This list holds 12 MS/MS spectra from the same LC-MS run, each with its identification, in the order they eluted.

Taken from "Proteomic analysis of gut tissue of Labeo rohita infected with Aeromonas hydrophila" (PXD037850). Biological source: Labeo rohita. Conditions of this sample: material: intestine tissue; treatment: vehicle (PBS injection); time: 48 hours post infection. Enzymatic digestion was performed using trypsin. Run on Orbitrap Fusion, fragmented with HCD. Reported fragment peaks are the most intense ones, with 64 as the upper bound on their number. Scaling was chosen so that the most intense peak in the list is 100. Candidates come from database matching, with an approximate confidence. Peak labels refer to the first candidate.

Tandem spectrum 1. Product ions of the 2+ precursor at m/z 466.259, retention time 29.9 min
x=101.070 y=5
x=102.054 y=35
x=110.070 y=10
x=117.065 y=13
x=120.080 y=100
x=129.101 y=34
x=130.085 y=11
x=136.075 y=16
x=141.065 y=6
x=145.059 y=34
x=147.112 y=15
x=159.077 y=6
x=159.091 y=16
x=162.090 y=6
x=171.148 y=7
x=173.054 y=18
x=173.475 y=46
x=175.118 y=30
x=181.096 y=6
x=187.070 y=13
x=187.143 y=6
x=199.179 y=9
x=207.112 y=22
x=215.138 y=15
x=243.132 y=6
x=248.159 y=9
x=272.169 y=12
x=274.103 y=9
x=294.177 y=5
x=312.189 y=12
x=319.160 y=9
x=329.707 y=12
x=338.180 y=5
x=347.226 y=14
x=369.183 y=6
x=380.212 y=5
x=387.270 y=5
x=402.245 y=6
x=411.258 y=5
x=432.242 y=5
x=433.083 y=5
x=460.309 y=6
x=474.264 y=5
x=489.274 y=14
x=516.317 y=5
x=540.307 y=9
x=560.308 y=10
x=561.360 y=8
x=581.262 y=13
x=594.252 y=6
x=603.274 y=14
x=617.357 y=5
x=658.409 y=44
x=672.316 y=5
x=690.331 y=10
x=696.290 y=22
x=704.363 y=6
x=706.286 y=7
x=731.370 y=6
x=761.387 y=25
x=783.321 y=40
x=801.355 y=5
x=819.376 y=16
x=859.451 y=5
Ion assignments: 147.11 is y1, 248.16 is y2, 347.23 is y3, 460.31 is y4, 561.36 is y5, 658.41 is y6, 329.71 is y6++, 145.06 is b2, 274.10 is b3, 129.10 is y1-H2O, 130.09 is y1-NH3, 117.07 is a2, 102.05 is E immonium
What it could be: {"SGEPTIVTK": 0.99}
Calculated monoisotopic mass: 930.5022 Da; Bonds covered: 7 of 8

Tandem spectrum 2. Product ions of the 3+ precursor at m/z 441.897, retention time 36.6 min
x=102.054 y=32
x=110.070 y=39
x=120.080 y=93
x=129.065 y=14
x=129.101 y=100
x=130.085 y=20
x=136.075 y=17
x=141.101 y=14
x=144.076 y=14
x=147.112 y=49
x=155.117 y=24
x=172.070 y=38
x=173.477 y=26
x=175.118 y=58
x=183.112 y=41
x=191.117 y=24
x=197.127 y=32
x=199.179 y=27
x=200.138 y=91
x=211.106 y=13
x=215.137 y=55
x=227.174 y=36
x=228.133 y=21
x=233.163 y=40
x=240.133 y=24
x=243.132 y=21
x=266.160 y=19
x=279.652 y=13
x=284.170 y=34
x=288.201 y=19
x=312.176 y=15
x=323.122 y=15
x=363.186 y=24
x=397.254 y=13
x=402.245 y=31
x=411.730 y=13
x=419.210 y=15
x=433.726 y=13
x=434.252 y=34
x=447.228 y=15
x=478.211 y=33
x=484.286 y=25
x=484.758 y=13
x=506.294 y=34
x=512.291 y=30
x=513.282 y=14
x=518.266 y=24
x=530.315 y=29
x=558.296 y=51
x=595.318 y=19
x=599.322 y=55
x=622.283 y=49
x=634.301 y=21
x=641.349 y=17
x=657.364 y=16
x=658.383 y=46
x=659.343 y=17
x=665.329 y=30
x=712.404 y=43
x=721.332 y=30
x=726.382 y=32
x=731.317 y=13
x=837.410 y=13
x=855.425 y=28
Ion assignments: 147.11 is y1, 363.19 is y3, 478.21 is y4, 634.30 is y6, 721.33 is y7, 506.29 is b4, 129.10 is y1-H2O, 130.09 is y1-NH3, 102.05 is E immonium, 136.08 is Y immonium
What it could be: {"KYTLPSGVDSEK": 0.90}
Calculated monoisotopic mass: 1322.6718 Da; Bonds covered: 6 of 11
Looks chimeric with: NLELENQSLHK, 3+, precursor 442.23. Ions: 228.13 is b2, 284.17 is y2, 397.25 is y3, 484.29 is y4, 726.38 is y6, 855.43 is y7

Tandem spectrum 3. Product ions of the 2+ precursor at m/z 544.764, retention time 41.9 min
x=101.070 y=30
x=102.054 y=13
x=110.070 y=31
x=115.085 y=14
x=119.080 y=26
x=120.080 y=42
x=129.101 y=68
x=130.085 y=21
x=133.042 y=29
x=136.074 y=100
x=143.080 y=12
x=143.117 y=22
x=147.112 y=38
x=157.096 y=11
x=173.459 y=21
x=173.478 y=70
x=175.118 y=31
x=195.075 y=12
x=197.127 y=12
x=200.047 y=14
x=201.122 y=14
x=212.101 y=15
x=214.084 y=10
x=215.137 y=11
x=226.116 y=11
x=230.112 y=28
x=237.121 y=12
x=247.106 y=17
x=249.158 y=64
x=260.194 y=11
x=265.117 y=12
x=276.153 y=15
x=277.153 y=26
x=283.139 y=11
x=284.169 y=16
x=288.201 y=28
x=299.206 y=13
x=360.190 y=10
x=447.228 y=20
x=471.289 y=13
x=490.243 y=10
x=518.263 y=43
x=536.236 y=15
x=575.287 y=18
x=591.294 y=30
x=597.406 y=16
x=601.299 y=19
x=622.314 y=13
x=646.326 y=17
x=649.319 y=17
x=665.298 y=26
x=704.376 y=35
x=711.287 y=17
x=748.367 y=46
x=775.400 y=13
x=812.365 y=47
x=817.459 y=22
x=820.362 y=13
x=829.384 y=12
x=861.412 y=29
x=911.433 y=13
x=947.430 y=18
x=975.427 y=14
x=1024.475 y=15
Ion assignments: 175.12 is y1, 447.23 is y4, 518.26 is y5, 665.30 is y6, 812.37 is y7, 975.43 is y8, 277.15 is b2, 601.30 is y6-CH4SO, 748.37 is y7-CH4SO, 911.43 is y8-CH4SO, 249.16 is a2, 212.10 is int(AGT-H2O), 230.11 is int(AGT), 120.08 is F immonium, 136.07 is Y immonium
What it could be: {"IYFM(+15.99)AGTNR": 0.99}
Calculated monoisotopic mass: 1087.5121 Da; Bonds covered: 6 of 8
Looks chimeric with: GSQLITVDEK, 2+, precursor 545.29. Ions: 147.11 is y1, 276.15 is y2, 490.24 is y4, 591.29 is y5, 704.38 is y6, 817.46 is y7

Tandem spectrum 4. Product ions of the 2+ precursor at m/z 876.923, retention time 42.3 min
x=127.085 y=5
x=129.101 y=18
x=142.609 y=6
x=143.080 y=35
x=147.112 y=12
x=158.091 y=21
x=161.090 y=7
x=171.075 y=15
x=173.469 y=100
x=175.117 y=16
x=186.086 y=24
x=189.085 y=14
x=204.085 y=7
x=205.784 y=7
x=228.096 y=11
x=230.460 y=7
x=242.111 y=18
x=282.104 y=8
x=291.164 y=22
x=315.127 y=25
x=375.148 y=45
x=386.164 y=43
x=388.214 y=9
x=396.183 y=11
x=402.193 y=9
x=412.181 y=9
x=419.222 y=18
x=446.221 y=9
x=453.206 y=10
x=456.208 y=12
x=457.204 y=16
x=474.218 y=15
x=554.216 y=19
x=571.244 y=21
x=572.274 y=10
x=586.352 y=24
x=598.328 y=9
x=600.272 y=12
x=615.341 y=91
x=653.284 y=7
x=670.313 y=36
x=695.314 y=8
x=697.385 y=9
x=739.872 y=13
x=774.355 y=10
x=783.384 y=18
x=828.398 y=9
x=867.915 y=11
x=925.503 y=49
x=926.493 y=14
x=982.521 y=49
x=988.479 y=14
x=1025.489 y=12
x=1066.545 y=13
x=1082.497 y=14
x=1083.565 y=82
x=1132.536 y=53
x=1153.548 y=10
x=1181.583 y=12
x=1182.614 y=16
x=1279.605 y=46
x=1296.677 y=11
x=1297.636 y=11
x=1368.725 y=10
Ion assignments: 147.11 is y1, 586.35 is y5, 988.48 is y9, 1132.54 is y11, 1279.61 is y12, 189.09 is b2, 375.15 is b4, 474.22 is b5, 129.10 is y1-H2O, 697.39 is y6-H2O, 774.36 is y15-NH3++, 171.08 is b2-H2O, 242.11 is b3-H2O, 456.21 is b5-H2O, 161.09 is a2, 446.22 is a5
What it could be: {"TSADVFGSSADEPDVKK": 0.90}
Calculated monoisotopic mass: 1751.8214 Da; Bonds covered: 7 of 16

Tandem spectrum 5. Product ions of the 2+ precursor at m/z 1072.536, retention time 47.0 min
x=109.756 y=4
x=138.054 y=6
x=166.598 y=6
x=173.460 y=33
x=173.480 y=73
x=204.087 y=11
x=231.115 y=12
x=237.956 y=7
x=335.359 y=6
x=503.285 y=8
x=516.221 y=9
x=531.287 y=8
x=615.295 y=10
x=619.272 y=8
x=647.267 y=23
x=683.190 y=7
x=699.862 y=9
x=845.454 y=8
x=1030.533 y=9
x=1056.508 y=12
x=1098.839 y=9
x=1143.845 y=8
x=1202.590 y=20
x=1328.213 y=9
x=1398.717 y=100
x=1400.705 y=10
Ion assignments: 531.29 is y4, 845.45 is y7, 1202.59 is y10, 1398.72 is y12, 699.86 is y12++, 231.12 is b2, 647.27 is b6, 619.27 is a6
What it could be: {"VMATDEVPVTQQQSVQQQK": 0.90}
Calculated monoisotopic mass: 2143.0579 Da; Bonds covered: 6 of 18

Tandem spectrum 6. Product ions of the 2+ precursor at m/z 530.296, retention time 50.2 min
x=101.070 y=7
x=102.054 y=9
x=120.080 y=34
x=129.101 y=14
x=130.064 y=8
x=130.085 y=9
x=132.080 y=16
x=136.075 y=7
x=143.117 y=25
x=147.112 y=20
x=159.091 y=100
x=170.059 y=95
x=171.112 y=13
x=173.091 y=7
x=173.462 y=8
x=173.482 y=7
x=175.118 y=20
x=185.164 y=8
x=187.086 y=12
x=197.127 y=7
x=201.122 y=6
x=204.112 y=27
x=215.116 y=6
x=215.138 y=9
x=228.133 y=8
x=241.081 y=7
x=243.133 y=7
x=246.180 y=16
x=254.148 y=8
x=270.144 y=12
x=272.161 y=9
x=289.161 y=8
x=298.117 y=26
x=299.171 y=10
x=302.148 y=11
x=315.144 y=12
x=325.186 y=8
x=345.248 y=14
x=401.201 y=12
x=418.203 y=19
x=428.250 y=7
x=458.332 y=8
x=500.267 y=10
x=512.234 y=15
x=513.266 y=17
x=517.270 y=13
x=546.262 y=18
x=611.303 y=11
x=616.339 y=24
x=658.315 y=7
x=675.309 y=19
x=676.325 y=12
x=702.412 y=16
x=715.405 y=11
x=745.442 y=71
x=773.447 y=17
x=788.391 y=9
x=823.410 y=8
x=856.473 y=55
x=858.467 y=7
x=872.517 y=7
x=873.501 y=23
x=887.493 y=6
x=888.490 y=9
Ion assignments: 147.11 is y1, 246.18 is y2, 345.25 is y3, 458.33 is y4, 745.44 is y7, 873.50 is y8, 315.14 is b2, 129.10 is y1-H2O, 130.09 is y1-NH3, 856.47 is y8-NH3, 428.25 is y8-H2O++, 298.12 is b2-NH3, 401.20 is int(GTEI), 101.07 is Q immonium, 102.05 is E immonium, 159.09 is W immonium
What it could be: {"WQGTEIVVK": 0.99}
Calculated monoisotopic mass: 1058.5760 Da; Bonds covered: 6 of 8
Looks chimeric with: VAQLEEQLEQENR, 3+, precursor 529.27. Ions: 171.11 is b2, 175.12 is y1, 289.16 is y2, 299.17 is b3, 418.20 is y3, 546.26 is y4, 788.39 is y6

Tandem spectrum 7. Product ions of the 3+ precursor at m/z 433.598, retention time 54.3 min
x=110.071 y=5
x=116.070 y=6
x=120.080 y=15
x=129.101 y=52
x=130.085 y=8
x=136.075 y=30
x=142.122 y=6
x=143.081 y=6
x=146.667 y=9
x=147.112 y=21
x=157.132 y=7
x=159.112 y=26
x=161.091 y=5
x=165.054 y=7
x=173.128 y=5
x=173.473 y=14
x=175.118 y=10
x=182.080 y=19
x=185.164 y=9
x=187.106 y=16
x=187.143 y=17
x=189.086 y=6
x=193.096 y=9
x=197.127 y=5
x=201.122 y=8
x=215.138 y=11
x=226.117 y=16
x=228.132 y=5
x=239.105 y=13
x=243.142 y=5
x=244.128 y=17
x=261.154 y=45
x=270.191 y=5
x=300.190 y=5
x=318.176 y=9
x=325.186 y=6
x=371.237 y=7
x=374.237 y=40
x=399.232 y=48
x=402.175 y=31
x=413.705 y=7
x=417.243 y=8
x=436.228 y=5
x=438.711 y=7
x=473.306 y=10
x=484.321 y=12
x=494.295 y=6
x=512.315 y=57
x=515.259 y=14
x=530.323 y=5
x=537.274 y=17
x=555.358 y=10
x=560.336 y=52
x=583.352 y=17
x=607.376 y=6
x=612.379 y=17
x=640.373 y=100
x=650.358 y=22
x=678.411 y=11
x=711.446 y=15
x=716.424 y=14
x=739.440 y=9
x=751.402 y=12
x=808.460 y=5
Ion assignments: 147.11 is y1, 261.15 is y2, 374.24 is y3, 473.31 is y4, 560.34 is y5, 716.42 is y7, 270.19 is b2, 399.23 is b3, 512.32 is b4, 583.35 is b5, 640.37 is b6, 739.44 is b7, 129.10 is y1-H2O, 130.09 is y1-NH3, 243.14 is y2-H2O, 244.13 is y2-NH3, 808.46 is b8-H2O, 371.24 is a3, 484.32 is a4, 555.36 is a5, 612.38 is a6, 711.45 is a7, 159.11 is int(VS-CO), 187.11 is int(VS), 228.13 is int(IN), 300.19 is int(SVI)
What it could be: {"RLELAGVSVINK": 0.99}
Calculated monoisotopic mass: 1297.7718 Da; Bonds covered: 10 of 11
Looks chimeric with: LTLTFNR, 2+, precursor 432.75. Ions: 175.12 is y1, 215.14 is b2, 436.23 is y3, 537.27 is y4, 650.36 is y5, 751.40 is y6

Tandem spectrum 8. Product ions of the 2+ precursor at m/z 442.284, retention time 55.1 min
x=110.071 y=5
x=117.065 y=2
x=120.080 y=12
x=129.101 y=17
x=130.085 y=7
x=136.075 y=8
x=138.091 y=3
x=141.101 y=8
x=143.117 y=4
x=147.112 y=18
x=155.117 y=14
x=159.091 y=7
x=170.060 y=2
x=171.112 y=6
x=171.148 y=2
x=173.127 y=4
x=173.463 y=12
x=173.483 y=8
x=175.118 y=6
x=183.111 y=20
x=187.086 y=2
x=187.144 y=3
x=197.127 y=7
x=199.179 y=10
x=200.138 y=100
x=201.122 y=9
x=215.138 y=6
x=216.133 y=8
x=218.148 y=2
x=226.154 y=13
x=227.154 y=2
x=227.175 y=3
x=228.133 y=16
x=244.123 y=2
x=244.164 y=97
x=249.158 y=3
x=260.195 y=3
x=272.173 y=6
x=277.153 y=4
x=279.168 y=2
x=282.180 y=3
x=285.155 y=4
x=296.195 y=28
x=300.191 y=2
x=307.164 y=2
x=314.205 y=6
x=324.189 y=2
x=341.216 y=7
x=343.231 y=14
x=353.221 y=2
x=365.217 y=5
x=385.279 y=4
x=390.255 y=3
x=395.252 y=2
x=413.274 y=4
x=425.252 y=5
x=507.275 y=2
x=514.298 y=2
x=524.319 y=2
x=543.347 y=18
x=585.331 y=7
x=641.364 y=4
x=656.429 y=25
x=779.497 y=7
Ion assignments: 147.11 is y1, 244.16 is y2, 343.23 is y3, 543.35 is y5, 656.43 is y6, 228.13 is b2, 341.22 is b3, 129.10 is y1-H2O, 130.09 is y1-NH3, 226.15 is y2-H2O, 324.19 is b3-NH3, 200.14 is a2, 173.13 is int(TV-CO), 183.11 is int(TV-H2O), 187.14 is int(LT-CO), 197.13 is int(VP), 199.18 is int(LL-CO), 201.12 is int(TV), 215.14 is int(LT), 227.18 is int(LL), 282.18 is int(TVV-H2O), 296.20 is int(VVP), 300.19 is int(TVV), 314.21 is int(LTV), 413.27 is int(LTVV)
What it could be: {"NLLTVVPK": 0.99}
Calculated monoisotopic mass: 882.5539 Da; Bonds covered: 5 of 7

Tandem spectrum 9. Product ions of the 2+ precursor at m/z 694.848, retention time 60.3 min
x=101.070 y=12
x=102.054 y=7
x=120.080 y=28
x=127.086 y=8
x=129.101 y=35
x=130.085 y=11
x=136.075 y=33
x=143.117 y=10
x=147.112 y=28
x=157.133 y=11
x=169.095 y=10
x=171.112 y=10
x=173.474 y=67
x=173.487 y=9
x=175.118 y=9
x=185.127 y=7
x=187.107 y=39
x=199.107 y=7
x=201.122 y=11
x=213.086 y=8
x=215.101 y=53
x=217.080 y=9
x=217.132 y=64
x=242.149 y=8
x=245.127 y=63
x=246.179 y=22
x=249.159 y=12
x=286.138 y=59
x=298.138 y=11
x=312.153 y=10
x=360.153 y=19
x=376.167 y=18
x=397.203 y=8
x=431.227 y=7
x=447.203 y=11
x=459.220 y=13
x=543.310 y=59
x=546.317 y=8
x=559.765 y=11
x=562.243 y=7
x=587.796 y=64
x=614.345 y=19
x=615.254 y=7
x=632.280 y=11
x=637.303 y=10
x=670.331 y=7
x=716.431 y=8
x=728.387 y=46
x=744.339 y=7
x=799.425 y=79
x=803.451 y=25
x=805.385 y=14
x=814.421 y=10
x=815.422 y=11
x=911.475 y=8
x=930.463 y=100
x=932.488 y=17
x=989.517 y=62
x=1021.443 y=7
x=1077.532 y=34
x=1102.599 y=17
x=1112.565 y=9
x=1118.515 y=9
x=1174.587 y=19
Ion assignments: 147.11 is y1, 246.18 is y2, 543.31 is y5, 614.35 is y6, 728.39 is y7, 799.43 is y8, 930.46 is y9, 1077.53 is y10, 1174.59 is y11, 587.80 is y11++, 215.10 is b2, 312.15 is b3, 459.22 is b4, 129.10 is y1-H2O, 130.09 is y1-NH3, 187.11 is a2, 431.23 is a4, 169.10 is int(AP), 213.09 is int(DP), 217.13 is int(PF-CO), 245.13 is int(PF), 298.14 is int(PAE), 360.15 is int(DPF), 376.17 is int(PFM), 397.20 is int(PAEV), 447.20 is int(PFMA), 632.28 is int(PFMANA), 102.05 is E immonium, 120.08 is F immonium
What it could be: {"VDPFMANAPAEVK": 0.99}
Calculated monoisotopic mass: 1387.6806 Da; Bonds covered: 9 of 12

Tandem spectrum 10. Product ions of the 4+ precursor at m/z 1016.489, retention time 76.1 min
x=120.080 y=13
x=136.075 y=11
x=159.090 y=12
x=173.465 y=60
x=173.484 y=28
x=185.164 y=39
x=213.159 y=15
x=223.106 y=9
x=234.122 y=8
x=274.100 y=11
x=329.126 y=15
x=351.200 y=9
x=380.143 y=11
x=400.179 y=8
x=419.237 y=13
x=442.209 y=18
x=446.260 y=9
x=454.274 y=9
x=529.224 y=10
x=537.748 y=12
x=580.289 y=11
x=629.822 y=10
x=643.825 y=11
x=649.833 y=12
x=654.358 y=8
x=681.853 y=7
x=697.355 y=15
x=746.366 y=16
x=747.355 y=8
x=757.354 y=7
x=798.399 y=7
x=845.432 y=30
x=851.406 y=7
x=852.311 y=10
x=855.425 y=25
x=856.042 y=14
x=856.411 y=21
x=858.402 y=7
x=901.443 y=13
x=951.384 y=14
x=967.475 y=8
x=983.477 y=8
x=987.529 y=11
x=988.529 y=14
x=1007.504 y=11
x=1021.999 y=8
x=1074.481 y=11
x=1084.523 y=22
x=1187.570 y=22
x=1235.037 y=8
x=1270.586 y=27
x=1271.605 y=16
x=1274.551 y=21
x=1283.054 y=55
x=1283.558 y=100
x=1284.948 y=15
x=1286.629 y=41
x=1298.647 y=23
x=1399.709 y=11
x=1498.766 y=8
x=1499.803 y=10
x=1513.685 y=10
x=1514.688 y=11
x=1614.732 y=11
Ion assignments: 454.27 is y4, 697.36 is y7, 798.40 is y8, 855.43 is y9, 983.48 is y10, 1084.52 is y11, 1270.59 is y13, 1513.69 is y15, 757.35 is y15++, 1614.73 is y16, 1283.05 is y24++, 213.16 is b2, 654.36 is b6, 1286.63 is b11, 643.83 is b11++, 1399.71 is b12, 1498.77 is b13, 1274.55 is y24-NH3++, 185.16 is a2, 329.13 is int(PAC(+57.02)), 400.18 is int(PSNT), 442.21 is int(LPAC(+57.02)), 746.37 is int(PEKDYI), 136.08 is Y immonium, 159.09 is W immonium, 1283.56 is y24++ 13C, 1514.69 is y15 13C
What it could be: {"VLPAC(+57.02)LPEKDYIVPSNTEC(+57.02)YVTGWGETQGTGGEGHLK": 0.90}
Calculated monoisotopic mass: 4061.9139 Da; Bonds covered: 14 of 36

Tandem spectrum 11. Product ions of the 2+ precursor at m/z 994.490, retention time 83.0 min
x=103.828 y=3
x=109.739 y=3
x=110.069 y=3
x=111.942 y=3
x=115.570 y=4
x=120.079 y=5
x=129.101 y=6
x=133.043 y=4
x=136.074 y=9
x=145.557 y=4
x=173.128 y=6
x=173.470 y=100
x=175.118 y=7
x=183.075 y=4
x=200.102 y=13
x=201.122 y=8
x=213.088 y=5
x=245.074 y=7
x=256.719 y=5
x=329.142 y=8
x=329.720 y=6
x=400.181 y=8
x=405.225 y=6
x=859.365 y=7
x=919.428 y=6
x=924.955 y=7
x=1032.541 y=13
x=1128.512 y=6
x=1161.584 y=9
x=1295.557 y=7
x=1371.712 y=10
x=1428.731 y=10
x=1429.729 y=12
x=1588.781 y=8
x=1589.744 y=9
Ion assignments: 175.12 is y1, 405.23 is y3, 1032.54 is y9, 1161.58 is y10, 1371.71 is y12, 1428.73 is y13, 1588.78 is y14, 200.10 is b2, 329.14 is b3, 400.18 is b4, 183.08 is b2-NH3, 133.04 is C(cam) immonium, 1429.73 is y13 13C
What it could be: {"AQEAC(+57.02)GPLEIDNALTMVR": 0.90}
Calculated monoisotopic mass: 1986.9503 Da; Bonds covered: 9 of 17

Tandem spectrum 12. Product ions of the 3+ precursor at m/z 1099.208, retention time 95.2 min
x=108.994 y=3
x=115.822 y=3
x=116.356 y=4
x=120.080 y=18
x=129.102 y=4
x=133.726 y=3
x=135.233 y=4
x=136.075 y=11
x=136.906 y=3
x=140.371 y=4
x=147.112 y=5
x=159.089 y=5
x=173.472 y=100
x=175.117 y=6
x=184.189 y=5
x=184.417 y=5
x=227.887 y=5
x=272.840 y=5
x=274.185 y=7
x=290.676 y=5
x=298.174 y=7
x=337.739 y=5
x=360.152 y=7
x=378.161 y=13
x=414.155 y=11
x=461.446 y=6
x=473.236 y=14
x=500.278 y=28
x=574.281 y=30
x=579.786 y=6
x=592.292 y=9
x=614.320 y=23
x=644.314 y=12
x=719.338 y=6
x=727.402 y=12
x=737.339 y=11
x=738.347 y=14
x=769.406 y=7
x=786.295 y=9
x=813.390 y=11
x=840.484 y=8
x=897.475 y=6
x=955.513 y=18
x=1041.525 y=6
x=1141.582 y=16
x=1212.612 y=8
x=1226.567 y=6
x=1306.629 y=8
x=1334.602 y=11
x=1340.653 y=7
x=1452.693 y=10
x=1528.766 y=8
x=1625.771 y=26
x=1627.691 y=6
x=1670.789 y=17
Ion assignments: 175.12 is y1, 274.19 is y2, 500.28 is y4, 614.32 is y5, 727.40 is y6, 840.48 is y7, 955.51 is y8, 1141.58 is y9, 1212.61 is y10, 1625.77 is y14, 813.39 is y14++, 769.41 is b6, 897.48 is b8, 1041.53 is b10, 1452.69 is b13, 1670.79 is b15, 1226.57 is y22-H2O++, 644.31 is b12-H2O++, 414.16 is int(PSND), 120.08 is F immonium, 136.08 is Y immonium, 159.09 is W immonium
What it could be: {"LRQEIEGAGSYTFFAPSNDAWDLLNPEVR": 0.99}
Calculated monoisotopic mass: 3294.5946 Da; Bonds covered: 14 of 28